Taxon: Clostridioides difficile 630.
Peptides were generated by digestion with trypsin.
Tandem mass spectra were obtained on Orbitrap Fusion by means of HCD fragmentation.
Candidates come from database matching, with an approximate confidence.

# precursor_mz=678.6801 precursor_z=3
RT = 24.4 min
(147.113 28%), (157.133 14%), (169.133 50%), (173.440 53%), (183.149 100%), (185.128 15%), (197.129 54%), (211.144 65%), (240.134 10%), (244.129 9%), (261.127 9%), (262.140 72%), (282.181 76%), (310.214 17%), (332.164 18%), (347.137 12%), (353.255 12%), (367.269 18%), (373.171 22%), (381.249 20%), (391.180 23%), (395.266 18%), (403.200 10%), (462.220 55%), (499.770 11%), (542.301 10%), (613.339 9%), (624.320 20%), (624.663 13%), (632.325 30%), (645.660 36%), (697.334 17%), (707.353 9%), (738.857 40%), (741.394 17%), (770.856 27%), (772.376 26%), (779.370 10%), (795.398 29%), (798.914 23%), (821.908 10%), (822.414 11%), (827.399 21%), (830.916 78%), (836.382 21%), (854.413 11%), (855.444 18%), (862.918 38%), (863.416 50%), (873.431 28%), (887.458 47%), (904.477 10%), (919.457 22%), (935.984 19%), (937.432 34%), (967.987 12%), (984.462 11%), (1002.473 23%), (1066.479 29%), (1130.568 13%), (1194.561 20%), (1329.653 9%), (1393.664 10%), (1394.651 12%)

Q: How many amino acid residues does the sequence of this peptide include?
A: 19 amino acid residues.

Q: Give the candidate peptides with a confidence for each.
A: VPLAIM[Oxidation]AQKETGM[Oxidation]GIAEDK [99%]

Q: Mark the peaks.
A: 147.11 y1; 169.13 a2; 197.13 b2; 244.13 y2-H2O; 262.14 y2; 282.18 internal-PLA; 310.21 b3; 332.16 internal-AIM[Oxidation]; 347.14 internal-M[Oxidation]AQ; 353.26 a4; 373.17 y3-H2O; 381.25 b4; 391.18 y3; 395.27 internal-PLAI; 403.20 internal-AIM[Oxidation]A; 462.22 y4; 542.30 internal-PLAIM[Oxidation]; 613.34 internal-PLAIM[Oxidation]A; 632.33 y6; 645.66 y18 3+; 697.33 y13 2+; 738.86 y14-CH4SO 2+; 770.86 y14 2+; 779.37 y7; 795.40 y15-CH4SO 2+; 827.40 y15 2+; 830.92 y16-CH4SO 2+; 836.38 y8; 854.41 y16-NH3 2+; 862.92 y16 2+; 863.42 y16 2+ isotope; 873.43 y9-CH4SO; 887.46 y17-CH4SO 2+; 919.46 y17 2+; 935.98 y18-CH4SO 2+; 937.43 y9; 967.99 y18 2+; 1002.47 y10-CH4SO; 1066.48 y10; 1130.57 y11-CH4SO; 1194.56 y11; 1393.66 y13